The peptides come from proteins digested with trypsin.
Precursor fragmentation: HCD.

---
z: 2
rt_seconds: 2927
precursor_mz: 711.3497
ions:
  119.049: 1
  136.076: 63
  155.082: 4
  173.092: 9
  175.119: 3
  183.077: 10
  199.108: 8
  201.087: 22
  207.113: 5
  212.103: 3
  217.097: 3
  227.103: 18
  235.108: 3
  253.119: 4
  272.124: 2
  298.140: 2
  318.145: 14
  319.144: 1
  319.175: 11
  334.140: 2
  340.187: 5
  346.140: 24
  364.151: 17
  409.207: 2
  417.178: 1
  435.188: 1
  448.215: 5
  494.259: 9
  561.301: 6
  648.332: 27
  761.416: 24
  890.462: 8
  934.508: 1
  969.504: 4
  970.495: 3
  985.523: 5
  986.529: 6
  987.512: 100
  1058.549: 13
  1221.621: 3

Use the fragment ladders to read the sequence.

Charge 2+ and m/z 711.3497 put the neutral mass of the precursor at 1420.685 Da.

Take water plus a proton (19.018) as the start and read the y series from the C-terminus:
y1 175.119: +156.101 = R
y3 319.175: +144.056 = tentatively G + S, order unknown
y4 448.215: +129.040 = E
y5 561.301: +113.086 = L/I
y6 648.332: +87.031 = S
y7 761.416: +113.084 = L/I
y8 890.462: +129.046 = a mass that would fit E
y9 987.512: +97.050 = P
y10 1058.549: +71.037 = A
y11 1221.621: +163.072 = Y
Interval from the last y ion to the full peptide (MH+): 200.07 = tentatively A + E, order unknown

We read the b series from the N-terminus, starting from a proton (1.007):
b2 201.087: +200.080 = tentatively A + E, order unknown
b3 364.151: +163.064 = Y
b4 435.188: +71.037 = A

Reading, N- to C-terminus: [200.080 Da]YAP[129.046 Da]LSLE[144.056 Da]R (unresolved stretches are given as masses). I and L are not distinguished.

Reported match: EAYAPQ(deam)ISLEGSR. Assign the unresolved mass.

The gap of 200.080 is EA, calculated 200.080.
The gap of 129.046 is Q(deam), calculated 129.043.
The gap of 144.056 is GS, calculated 144.053.
The peptide's calculated mass is 1420.683 Da.

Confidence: confident, 99%
What each peak is: 987.51 [y9], 136.08 [imm Y], 648.33 [y6], 346.14 [b3-H2O], 761.42 [y7], 201.09 [b2], 227.10 [int PQ(deam)], 364.15 [b3], 1058.55 [y10], 319.18 [y3], 183.08 [b2-H2O], 173.09 [a2], 494.26 [y9++], 890.46 [y8], 199.11 [int PQ(deam)-CO], 561.30 [y5], 448.22 [y4], 207.11 [int AY-CO], 340.19 [int PQ(deam)I], 969.50 [y9-H2O], 235.11 [int AY], 175.12 [y1], 970.50 [y9-NH3], 1221.62 [y11], 298.14 [int APQ(deam)], 435.19 [b4], 417.18 [b4-H2O]